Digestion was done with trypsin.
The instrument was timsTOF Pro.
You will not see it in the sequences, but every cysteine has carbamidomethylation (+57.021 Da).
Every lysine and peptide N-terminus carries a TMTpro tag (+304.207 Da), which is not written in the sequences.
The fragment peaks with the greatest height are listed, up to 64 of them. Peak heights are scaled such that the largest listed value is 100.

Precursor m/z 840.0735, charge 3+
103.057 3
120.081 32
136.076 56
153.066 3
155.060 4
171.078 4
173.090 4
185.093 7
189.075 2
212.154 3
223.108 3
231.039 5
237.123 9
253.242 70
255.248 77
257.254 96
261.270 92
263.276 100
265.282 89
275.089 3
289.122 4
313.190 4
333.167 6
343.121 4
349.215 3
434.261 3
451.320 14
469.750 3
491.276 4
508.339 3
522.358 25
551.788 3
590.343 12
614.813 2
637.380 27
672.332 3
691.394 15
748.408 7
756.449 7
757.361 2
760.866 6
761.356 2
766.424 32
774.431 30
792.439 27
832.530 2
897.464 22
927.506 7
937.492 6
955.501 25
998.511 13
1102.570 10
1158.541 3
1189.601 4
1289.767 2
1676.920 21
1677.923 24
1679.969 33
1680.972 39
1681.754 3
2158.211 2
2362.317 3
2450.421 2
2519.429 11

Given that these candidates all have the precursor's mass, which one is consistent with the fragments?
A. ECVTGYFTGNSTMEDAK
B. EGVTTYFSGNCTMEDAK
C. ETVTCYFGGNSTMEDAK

Option B: EGVTTYFSGNCTMEDAK.

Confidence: 99%
Peak identities: 120.081 = F immonium | 136.076 = Y immonium | 451.320 = y_1 | 491.276 = b_2 | 522.358 = y_2 | 590.343 = b_3 | 637.380 = y_3 | 691.394 = b_4 | 748.408 = y_4-18 | 766.424 = y_4 | 774.431 = b_5-18 | 792.439 = b_5 | 897.464 = y_5 | 927.506 = a_6 | 937.492 = b_6-18 | 955.501 = b_6 | 998.511 = y_6 | 1102.570 = b_7 | 1158.541 = y_7 | 1189.601 = b_8